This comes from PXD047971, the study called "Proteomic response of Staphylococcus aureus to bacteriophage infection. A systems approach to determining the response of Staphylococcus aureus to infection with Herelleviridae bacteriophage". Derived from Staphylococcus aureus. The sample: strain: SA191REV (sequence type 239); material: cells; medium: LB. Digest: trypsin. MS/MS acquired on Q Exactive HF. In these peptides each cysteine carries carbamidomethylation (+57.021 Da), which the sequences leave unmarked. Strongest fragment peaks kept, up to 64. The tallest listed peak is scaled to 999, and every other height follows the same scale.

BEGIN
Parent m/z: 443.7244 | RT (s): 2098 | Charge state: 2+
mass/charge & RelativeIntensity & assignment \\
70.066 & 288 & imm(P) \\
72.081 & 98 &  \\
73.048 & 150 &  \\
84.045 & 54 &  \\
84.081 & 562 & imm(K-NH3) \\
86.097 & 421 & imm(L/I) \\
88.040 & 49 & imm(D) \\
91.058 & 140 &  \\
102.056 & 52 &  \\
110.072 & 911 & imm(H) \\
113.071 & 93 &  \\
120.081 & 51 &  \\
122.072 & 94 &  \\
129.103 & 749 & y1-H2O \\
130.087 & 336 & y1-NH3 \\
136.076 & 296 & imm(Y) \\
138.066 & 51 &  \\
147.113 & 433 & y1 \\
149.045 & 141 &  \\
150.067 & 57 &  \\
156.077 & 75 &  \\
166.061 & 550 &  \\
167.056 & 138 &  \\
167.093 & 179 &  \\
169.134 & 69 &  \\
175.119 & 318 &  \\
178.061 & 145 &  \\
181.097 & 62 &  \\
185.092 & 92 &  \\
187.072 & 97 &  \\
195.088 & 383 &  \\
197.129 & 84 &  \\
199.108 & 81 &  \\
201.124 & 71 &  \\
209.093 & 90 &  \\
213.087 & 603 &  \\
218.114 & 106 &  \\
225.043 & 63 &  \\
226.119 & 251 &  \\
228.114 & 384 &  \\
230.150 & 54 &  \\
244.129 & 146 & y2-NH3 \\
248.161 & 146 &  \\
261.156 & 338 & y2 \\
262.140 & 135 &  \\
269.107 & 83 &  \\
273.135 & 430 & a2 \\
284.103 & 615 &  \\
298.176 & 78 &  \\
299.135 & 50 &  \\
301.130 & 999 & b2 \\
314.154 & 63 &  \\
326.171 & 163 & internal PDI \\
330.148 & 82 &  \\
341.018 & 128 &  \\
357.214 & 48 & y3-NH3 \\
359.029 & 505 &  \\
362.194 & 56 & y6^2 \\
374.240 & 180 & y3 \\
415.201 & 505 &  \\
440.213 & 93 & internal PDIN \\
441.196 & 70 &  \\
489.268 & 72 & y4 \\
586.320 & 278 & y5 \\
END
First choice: YHPDINK
Assignment confidence: 99%
Alternative assignments: none in contention
Backbone bonds with an ion: 6 of 6; Residues whose order the peaks leave open: none